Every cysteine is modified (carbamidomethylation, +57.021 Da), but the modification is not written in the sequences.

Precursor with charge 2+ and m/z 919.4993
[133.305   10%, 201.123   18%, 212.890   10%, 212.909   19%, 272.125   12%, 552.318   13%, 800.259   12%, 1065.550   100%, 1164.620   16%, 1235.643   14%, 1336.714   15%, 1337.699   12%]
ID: TTSLVTAVPLSTDLYTR (confidence 90%)
Modifications: none; Chemical formula: C81H136N20O28; Monoisotopic mass: 1836.9833 Da; Precursor mass error: +0.4 ppm; Backbone bonds with an ion: 5 of 16; Measured neutral mass: 1836.984 Da; Stretches of unproven order: T1-V5, P9-D13, L14-R17
Marked peaks: 201.123 (int. SL), 272.125 (b3-H2O), 552.318 (y4), 1065.550 (y9), 1164.620 (y10), 1235.643 (y11), 1336.714 (y12)

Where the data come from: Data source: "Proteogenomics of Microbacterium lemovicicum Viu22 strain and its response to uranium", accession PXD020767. Sampled organism(s): Microbacterium sp. LEw-1055. Conditions of this sample: strain: Viu22. Protein digestion was performed with trypsin. Instrument used: Q Exactive HF.